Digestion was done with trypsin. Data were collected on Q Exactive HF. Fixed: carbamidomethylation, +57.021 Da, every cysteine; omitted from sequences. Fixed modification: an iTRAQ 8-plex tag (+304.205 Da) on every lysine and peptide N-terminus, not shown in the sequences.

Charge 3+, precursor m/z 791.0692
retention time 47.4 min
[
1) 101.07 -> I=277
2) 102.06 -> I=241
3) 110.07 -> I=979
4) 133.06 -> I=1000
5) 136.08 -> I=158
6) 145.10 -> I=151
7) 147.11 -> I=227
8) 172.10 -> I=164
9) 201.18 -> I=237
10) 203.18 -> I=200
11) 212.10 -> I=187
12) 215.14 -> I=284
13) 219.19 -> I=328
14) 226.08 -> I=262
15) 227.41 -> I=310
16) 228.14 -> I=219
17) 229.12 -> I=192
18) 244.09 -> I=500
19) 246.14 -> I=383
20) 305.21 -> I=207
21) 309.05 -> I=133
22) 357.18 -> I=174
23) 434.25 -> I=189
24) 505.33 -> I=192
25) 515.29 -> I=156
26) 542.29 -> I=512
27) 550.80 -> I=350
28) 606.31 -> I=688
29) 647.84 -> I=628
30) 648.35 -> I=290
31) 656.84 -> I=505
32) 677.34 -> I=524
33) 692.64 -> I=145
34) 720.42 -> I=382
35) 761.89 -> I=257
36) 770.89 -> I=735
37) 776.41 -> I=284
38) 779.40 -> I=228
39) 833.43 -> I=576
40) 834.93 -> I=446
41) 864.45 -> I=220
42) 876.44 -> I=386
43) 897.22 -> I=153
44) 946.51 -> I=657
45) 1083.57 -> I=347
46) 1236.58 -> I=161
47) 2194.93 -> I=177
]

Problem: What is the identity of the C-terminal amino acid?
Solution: Asparagine, i.e. N.

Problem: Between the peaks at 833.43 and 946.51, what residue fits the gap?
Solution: With a residue mass of 113.08, leucine or isoleucine (L/I) matches the gap of 113.08.

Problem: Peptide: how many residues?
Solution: Residues: 18.

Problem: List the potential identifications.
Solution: EENVGLHQTLDQTLNELN
ID confidence: 0.99
Alternative assignments: -

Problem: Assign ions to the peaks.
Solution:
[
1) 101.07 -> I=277 Q immonium
2) 102.06 -> I=241 E immonium
3) 110.07 -> I=979 H immonium
4) 133.06 -> I=1000 y1
5) 136.08 -> I=158 unknown
6) 145.10 -> I=151 unknown
7) 147.11 -> I=227 unknown
8) 172.10 -> I=164 unknown
9) 201.18 -> I=237 unknown
10) 203.18 -> I=200 unknown
11) 212.10 -> I=187 unknown
12) 215.14 -> I=284 internal TL
13) 219.19 -> I=328 unknown
14) 226.08 -> I=262 unknown
15) 227.41 -> I=310 unknown
16) 228.14 -> I=219 unknown
17) 229.12 -> I=192 y2-17
18) 244.09 -> I=500 internal EN
19) 246.14 -> I=383 y2
20) 305.21 -> I=207 cleaved tag
21) 309.05 -> I=133 unknown
22) 357.18 -> I=174 y3-18
23) 434.25 -> I=189 b1
24) 505.33 -> I=192 unknown
25) 515.29 -> I=156 unknown
26) 542.29 -> I=512 b7(2+)
27) 550.80 -> I=350 unknown
28) 606.31 -> I=688 unknown
29) 647.84 -> I=628 b9-18(2+)
30) 648.35 -> I=290 unknown
31) 656.84 -> I=505 b9(2+)
32) 677.34 -> I=524 b3
33) 692.64 -> I=145 unknown
34) 720.42 -> I=382 unknown
35) 761.89 -> I=257 b11-18(2+)
36) 770.89 -> I=735 b11(2+)
37) 776.41 -> I=284 b4
38) 779.40 -> I=228 unknown
39) 833.43 -> I=576 b5
40) 834.93 -> I=446 b12(2+)
41) 864.45 -> I=220 unknown
42) 876.44 -> I=386 b13-18(2+)
43) 897.22 -> I=153 unknown
44) 946.51 -> I=657 b6
45) 1083.57 -> I=347 b7
46) 1236.58 -> I=161 unknown
47) 2194.93 -> I=177 unknown
]

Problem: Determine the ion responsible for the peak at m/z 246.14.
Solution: The signal at m/z 246.14 corresponds to y2, namely the last 2 residues (LN), charge 1+.

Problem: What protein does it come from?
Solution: Tropomyosin alpha-4 chain (TPM4, A0A452E083), residues 265 to 282.

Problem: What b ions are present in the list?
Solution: b1, b3, b4, b5, b6, b7, b9, b11 and b12.